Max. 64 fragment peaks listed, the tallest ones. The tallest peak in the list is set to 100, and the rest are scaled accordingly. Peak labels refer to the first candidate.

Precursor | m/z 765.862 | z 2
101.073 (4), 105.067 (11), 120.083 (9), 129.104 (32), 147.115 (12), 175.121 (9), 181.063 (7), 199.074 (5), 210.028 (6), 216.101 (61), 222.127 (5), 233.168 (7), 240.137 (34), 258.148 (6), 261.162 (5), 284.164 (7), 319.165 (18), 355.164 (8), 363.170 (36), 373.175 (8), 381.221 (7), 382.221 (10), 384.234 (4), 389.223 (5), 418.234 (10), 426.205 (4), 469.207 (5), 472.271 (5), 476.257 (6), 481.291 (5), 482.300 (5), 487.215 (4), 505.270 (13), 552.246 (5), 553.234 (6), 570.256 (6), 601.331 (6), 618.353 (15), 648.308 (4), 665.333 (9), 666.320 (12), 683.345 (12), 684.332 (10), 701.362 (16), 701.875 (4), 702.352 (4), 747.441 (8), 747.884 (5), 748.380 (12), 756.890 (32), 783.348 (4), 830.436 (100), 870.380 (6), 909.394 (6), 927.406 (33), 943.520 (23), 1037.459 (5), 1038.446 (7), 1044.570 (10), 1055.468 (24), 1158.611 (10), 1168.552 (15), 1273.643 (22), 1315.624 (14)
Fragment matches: 101.073 immonium Q, 120.083 immonium F, 175.121 y1, 199.074 b2-NH3, 216.101 b2, 363.170 b3, 389.223 int QFL, 476.257 b4, 783.348 y5, 870.380 y6, 909.394 y7-H2O, 927.406 y7, 1037.459 y8-H2O, 1038.446 y8-NH3, 1055.468 y8, 1168.552 y9, 1315.624 y10
Best candidate: SQFLQGSW(+15.99)NYER
ID confidence: 70%
Observed mass: 1529.709 Da

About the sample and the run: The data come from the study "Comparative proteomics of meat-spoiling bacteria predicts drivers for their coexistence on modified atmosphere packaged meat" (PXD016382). Recorded for this sample: material: bacterial cells; medium: meat simulation medium; time: exponential growth phase. Proteins were proteolysed with trypsin. Measured on Q Exactive HF-X (HCD).